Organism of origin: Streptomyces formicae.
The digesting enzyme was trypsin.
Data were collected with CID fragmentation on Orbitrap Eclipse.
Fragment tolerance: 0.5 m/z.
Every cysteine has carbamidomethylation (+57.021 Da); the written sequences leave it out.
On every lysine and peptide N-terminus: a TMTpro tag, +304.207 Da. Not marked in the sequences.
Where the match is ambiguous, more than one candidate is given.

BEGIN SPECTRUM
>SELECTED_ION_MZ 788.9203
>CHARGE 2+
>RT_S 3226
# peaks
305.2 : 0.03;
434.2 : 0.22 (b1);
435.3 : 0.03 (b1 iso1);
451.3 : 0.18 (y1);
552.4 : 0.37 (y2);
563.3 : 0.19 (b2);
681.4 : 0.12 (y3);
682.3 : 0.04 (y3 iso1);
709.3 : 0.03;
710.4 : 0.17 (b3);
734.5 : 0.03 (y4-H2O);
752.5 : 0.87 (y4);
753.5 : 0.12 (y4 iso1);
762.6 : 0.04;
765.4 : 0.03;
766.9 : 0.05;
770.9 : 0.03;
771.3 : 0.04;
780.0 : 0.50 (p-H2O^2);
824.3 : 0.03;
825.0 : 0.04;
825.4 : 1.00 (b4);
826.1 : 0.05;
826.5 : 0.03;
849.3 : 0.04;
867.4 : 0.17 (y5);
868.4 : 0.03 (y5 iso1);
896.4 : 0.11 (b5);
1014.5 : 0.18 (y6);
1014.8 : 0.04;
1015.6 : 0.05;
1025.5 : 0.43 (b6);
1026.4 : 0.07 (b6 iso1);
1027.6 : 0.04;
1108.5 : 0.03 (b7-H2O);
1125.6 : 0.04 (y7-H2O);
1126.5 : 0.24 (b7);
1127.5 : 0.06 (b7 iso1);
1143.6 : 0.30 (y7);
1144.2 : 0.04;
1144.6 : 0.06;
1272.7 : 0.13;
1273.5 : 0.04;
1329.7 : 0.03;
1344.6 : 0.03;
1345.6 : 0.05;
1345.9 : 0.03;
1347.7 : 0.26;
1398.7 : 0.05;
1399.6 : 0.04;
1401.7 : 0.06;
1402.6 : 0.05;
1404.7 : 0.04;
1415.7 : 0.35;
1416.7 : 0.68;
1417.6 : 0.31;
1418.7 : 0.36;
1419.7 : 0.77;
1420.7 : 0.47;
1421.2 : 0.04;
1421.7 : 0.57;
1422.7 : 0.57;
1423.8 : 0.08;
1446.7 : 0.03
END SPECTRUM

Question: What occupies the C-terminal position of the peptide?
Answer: The residue is lysine (K).

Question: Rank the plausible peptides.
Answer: EEFDAETK, confident, 99%

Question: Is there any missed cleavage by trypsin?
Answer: No missed sites.

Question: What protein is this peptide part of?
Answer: Trigger factor (tig, A0ABY3WR90), residues 338 to 345.